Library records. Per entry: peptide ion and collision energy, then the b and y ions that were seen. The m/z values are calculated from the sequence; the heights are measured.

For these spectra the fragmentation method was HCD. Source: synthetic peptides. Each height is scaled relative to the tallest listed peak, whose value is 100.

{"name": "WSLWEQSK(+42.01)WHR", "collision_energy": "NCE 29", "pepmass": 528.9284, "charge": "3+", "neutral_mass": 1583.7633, "msms": [[175.119,17,"y1"],[249.632,1,"y3(2+)"],[274.119,12,"b2"],[312.178,22,"y2"],[334.685,5,"y4(2+)"],[378.201,11,"y5(2+)"],[387.203,5,"b3"],[442.230,14,"y6(2+)"],[498.257,37,"y3"],[506.752,34,"y7(2+)"],[599.791,91,"y8(2+)"],[656.333,63,"y9(2+)"],[668.363,15,"y4"],[699.849,100,"y10(2+)"],[702.325,1,"b5"],[755.395,40,"y5"],[883.453,30,"y6"],[1012.496,33,"y7"],[1198.575,9,"y8"]]}

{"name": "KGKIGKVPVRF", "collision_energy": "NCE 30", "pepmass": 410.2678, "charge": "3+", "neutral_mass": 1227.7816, "msms": [[166.086,5,"y1"],[186.124,10,"b2"],[259.658,34,"y4(2+)"],[306.713,3,"b6(2+)"],[309.192,2,"y5(2+)"],[314.219,1,"b3"],[322.187,3,"y2"],[356.247,12,"b7(2+)"],[421.256,8,"y3"],[427.303,2,"b4"],[484.324,9,"b5"],[518.309,100,"y4"],[550.851,11,"y10(2+)"],[612.419,7,"b6"],[617.377,11,"y5"],[711.488,3,"b7"],[802.493,4,"y7"],[915.577,2,"y8"]]}

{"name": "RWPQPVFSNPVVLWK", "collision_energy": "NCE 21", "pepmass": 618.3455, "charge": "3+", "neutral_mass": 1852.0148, "msms": [[147.113,13,"y1"],[284.653,18,"b4(2+)"],[333.180,51,"b5(2+)"],[343.188,3,"b2"],[371.237,18,"y6(2+)"],[382.714,48,"b6(2+)"],[428.258,8,"y7(2+)"],[446.276,10,"y3"],[456.248,38,"b7(2+)"],[471.774,3,"y8(2+)"],[499.764,20,"b8(2+)"],[545.308,20,"y9(2+)"],[556.785,18,"b9(2+)"],[568.299,100,"b4"],[643.369,33,"y11(2+)"],[654.846,3,"b11(2+)"],[704.380,10,"b12(2+)"],[741.466,72,"y6"],[760.922,8,"b13(2+)"],[764.420,41,"b6"],[853.962,10,"b14(2+)"],[855.509,21,"y7"],[911.489,9,"b7"],[942.541,37,"y8"],[998.521,5,"b8"],[1089.609,98,"y9"],[1112.564,10,"b9"],[1188.678,3,"y10"],[1285.730,3,"y11"]]}

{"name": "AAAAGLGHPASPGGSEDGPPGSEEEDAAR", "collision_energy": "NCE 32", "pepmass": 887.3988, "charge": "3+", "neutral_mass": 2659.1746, "msms": [[143.081,13,"b2"],[175.119,7,"y1"],[214.119,19,"b3"],[246.156,3,"y2"],[285.156,4,"b4"],[317.193,18,"y3"],[342.177,5,"b5"],[432.220,6,"y4"],[455.261,3,"b6"],[512.283,2,"b7"],[530.731,20,"y10(2+)"],[561.263,8,"y5"],[579.257,100,"y11(2+)"],[607.768,9,"y12(2+)"],[649.342,20,"b8"],[690.305,11,"y6"],[746.394,1,"b9"],[752.345,2,"b18(2+)"],[800.871,2,"b19(2+)"],[817.432,7,"b10"],[819.348,13,"y7"],[878.866,9,"y18(2+)"],[904.464,19,"b11"],[906.380,14,"y8"],[922.382,2,"y19(2+)"],[963.401,24,"y9"],[1006.427,3,"y21(2+)"],[1058.538,3,"b13"],[1060.454,76,"y10"],[1103.468,1,"y23(2+)"],[1115.559,4,"b14"],[1157.507,22,"y11"],[1188.520,2,"y25(2+)"],[1202.591,4,"b15"],[1214.528,19,"y12"],[1224.039,2,"y26(2+)"],[1259.557,2,"y27(2+)"],[1329.555,8,"y13"],[1331.634,5,"b16"],[1446.661,6,"b17"],[1458.598,2,"y14"],[1503.682,17,"b18"]]}

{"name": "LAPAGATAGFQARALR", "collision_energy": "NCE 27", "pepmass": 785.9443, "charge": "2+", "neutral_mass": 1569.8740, "msms": [[175.119,17,"y1"],[185.128,2,"b2"],[282.181,3,"b3"],[353.218,2,"b4"],[495.286,3,"y9(2+)"],[609.839,3,"y12(2+)"],[693.884,100,"y14(2+)"],[729.402,12,"y15(2+)"],[918.527,4,"y8"],[989.564,5,"y9"],[1090.612,2,"y10"],[1212.648,4,"b13"],[1218.670,3,"y12"],[1396.770,16,"b15"]]}

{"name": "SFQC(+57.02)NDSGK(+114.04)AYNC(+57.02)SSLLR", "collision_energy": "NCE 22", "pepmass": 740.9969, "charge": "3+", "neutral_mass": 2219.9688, "msms": [[175.119,9,"y1"],[235.108,29,"b2"],[288.203,6,"y2"],[363.166,16,"b3"],[368.195,3,"y6(2+)"],[401.287,5,"y3"],[425.216,7,"y7(2+)"],[488.319,11,"y4"],[506.748,14,"y8(2+)"],[523.197,7,"b4"],[542.266,7,"y9(2+)"],[569.733,8,"b9(2+)"],[575.351,26,"y5"],[605.251,10,"b10(2+)"],[637.240,3,"b5"],[686.783,6,"b11(2+)"],[691.846,12,"y11(2+)"],[735.362,87,"y12(2+)"],[743.804,5,"b12(2+)"],[752.267,6,"b6"],[792.875,14,"y13(2+)"],[839.299,4,"b7"],[849.425,61,"y7"],[849.897,33,"y14(2+)"],[929.912,100,"y15(2+)"],[993.941,62,"y16(2+)"],[1012.488,43,"y8"],[1067.476,4,"y17(2+)"],[1083.525,32,"y9"],[1138.458,6,"b9"],[1209.495,9,"b10"]]}

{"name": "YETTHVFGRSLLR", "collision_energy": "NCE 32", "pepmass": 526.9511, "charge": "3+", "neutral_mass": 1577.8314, "msms": [[175.119,7,"y1"],[293.113,16,"b2"],[394.161,1,"b3"],[424.759,8,"y7(2+)"],[474.293,12,"y8(2+)"],[542.822,26,"y9(2+)"],[593.346,26,"y10(2+)"],[643.870,100,"y11(2+)"],[708.391,49,"y12(2+)"]]}

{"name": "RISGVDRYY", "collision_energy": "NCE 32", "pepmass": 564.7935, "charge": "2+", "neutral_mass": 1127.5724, "msms": [[182.081,30,"y1"],[270.192,7,"b2"],[314.674,2,"b6(2+)"],[345.145,23,"y2"],[357.224,5,"b3"],[392.725,100,"b7(2+)"],[414.246,6,"b4"],[474.257,21,"b8(2+)"],[501.246,67,"y3"],[513.314,26,"b5"],[616.273,2,"y4"],[628.341,56,"b6"],[715.341,1,"y5"],[772.362,5,"y6"],[859.394,26,"y7"],[972.479,20,"y8"]]}

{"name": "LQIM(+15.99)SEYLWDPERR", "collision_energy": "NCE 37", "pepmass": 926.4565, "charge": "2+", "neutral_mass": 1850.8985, "msms": [[175.119,62,"y1"],[242.150,66,"b2"],[331.220,15,"y2"],[355.234,10,"b3"],[557.315,100,"y4"],[567.788,4,"y8(2+)"],[672.342,5,"y5"],[675.826,5,"y10(2+)"],[971.506,4,"y7"],[1134.569,4,"y8"]]}

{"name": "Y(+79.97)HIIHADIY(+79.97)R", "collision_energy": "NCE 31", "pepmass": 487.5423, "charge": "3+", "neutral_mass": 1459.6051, "msms": [[175.119,31,"y1"],[372.665,65,"b5(2+)"],[381.096,50,"b2"],[408.184,7,"b6(2+)"],[418.149,9,"y2"],[427.681,47,"y6(2+)"],[465.697,23,"b7(2+)"],[494.180,39,"b3"],[531.233,43,"y3"],[540.766,11,"y8(2+)"],[607.264,54,"b4"],[646.260,69,"y4"],[717.297,100,"y5"],[854.356,6,"y6"]]}

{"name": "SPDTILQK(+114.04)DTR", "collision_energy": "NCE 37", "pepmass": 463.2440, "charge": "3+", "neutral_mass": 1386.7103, "msms": [[175.119,11,"y1"],[185.092,14,"b2"],[276.167,100,"y2"],[300.119,8,"b3"],[391.194,26,"y3"],[401.167,17,"b4"],[437.741,1,"y6(2+)"],[514.251,6,"b5"],[627.335,2,"b6"],[633.331,29,"y4"],[761.390,27,"y5"],[874.474,22,"y6"],[987.558,4,"y7"],[1088.606,1,"y8"],[1203.633,1,"y9"]]}

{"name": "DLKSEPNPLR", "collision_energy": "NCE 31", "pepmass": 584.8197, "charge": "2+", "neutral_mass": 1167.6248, "msms": [[175.119,8,"y1"],[229.118,4,"b2"],[357.213,5,"b3"],[385.256,5,"y3"],[444.245,7,"b4"],[470.764,68,"y8(2+)"],[499.299,2,"y4"],[527.306,29,"y9(2+)"],[573.288,10,"b5"],[596.352,68,"y5"],[725.394,20,"y6"],[784.384,2,"b7"],[812.426,100,"y7"],[940.521,14,"y8"]]}

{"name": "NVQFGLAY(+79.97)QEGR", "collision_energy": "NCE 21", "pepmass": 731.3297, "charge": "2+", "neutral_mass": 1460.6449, "msms": [[175.119,5,"y1"],[214.119,27,"b2"],[232.140,9,"y2"],[342.177,47,"b3"],[361.183,4,"y3"],[489.242,39,"y4"],[546.267,12,"b5"],[560.745,2,"y9(2+)"],[624.774,100,"y10(2+)"],[659.351,18,"b6"],[674.308,11,"y11(2+)"],[730.388,14,"b7"],[732.271,40,"y5"],[803.308,51,"y6"],[916.392,17,"y7"],[973.414,80,"y8"],[1120.482,84,"y9"],[1230.519,8,"b10"],[1248.541,12,"y10"]]}

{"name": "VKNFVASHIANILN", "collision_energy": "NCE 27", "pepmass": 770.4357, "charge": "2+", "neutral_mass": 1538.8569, "msms": [[133.061,24,"y1"],[228.171,13,"b2"],[246.145,25,"y2"],[342.214,6,"b3"],[359.229,3,"y3"],[442.243,2,"b8(2+)"],[473.272,2,"y4"],[489.282,5,"b4"],[498.785,1,"b9(2+)"],[534.303,4,"b10(2+)"],[544.309,3,"y5"],[588.350,7,"b5"],[591.325,66,"b11(2+)"],[647.867,100,"b12(2+)"],[659.388,5,"b6"],[704.409,68,"b13(2+)"],[720.902,3,"y13(2+)"],[746.420,2,"b7"],[794.452,3,"y7"],[881.484,5,"y8"],[883.478,5,"b8"],[952.521,10,"y9"],[996.562,8,"b9"],[1051.589,6,"y10"],[1067.600,13,"b10"],[1181.643,12,"b11"],[1198.658,4,"y11"],[1294.727,20,"b12"],[1312.701,11,"y12"]]}